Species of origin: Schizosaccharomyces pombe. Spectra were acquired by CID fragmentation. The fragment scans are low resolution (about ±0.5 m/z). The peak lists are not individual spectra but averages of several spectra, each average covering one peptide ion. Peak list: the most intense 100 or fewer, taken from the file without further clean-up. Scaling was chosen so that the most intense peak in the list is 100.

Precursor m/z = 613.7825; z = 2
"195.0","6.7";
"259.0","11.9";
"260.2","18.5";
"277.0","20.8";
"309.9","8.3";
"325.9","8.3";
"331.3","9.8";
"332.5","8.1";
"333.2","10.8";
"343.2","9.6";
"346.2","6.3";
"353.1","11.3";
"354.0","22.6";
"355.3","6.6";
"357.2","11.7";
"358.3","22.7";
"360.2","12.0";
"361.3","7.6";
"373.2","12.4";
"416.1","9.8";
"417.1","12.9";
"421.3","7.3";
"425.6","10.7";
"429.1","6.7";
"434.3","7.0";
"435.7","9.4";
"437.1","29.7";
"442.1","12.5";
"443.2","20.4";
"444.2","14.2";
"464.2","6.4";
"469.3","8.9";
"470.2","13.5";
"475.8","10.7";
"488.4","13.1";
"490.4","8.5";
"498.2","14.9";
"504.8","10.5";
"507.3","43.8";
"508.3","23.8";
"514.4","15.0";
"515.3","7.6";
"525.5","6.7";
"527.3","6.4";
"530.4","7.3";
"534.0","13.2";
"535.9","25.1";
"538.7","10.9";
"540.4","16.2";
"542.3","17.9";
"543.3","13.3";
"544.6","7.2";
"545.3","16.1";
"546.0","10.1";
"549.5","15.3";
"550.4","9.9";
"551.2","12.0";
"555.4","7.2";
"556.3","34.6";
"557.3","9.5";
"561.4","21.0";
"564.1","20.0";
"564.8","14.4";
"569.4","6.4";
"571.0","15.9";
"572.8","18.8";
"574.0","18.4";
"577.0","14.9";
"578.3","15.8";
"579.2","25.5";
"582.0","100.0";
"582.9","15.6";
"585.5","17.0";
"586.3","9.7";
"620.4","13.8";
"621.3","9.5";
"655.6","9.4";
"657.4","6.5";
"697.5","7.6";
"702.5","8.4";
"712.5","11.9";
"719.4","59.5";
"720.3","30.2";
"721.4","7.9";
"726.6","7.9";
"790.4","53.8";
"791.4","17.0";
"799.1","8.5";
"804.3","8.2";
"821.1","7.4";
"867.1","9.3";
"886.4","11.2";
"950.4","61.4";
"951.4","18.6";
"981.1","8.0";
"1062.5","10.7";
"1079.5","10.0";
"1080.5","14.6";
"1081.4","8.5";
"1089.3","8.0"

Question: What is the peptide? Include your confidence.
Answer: M(ox)EC(cam)AVLM(ox)NVK [99%]

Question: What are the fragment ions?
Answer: 360.2 is y3; 507.3 is y4; 620.4 is y5; 719.4 is y6; 790.4 is y7; 950.4 is y8; 475.8 is y8^2; 1079.5 is y9; 540.4 is y9^2; 277.0 is b2; 437.1 is b3; 1080.5 is b9; 343.2 is y3-NH3; 259.0 is b2-H2O; 1062.5 is y9-NH3 or b9-H2O; 791.4 is y7 M+1; 951.4 is y8 M+1; 1081.4 is b9 M+1

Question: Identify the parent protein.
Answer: Putative 2-hydroxyacid dehydrogenase UNK4.10 (SPAC2E11.10, O14075), residues 305 to 314.